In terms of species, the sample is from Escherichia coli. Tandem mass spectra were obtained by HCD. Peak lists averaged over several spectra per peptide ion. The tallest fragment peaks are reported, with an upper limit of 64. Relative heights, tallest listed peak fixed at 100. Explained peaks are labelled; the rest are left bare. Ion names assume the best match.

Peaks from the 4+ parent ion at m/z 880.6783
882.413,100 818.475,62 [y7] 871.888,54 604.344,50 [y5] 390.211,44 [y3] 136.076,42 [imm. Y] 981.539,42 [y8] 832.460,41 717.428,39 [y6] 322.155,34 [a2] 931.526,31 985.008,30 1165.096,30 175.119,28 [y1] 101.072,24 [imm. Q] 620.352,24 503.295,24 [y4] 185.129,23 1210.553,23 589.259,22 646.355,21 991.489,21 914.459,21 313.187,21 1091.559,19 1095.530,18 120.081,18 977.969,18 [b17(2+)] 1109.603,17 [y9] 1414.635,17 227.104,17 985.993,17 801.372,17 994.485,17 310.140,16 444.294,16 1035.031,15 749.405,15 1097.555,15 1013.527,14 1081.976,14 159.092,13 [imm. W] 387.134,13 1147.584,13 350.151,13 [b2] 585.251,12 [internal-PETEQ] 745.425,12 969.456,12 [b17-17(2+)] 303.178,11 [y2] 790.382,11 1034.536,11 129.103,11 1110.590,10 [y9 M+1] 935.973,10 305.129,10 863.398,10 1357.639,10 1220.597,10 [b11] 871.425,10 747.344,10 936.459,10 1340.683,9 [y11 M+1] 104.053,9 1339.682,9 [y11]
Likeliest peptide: WYSQSGTPIVTVKDDYNPETEQYTLTISQR (confidence 0.90)
Molecular formula: C156H235N39O54
Theoretical neutral mass: 3518.6842 Da
Species: Escherichia coli
Order not shown by the fragments: W1-Y2, S3-T11, V12-N17, P18-E19, T20-E21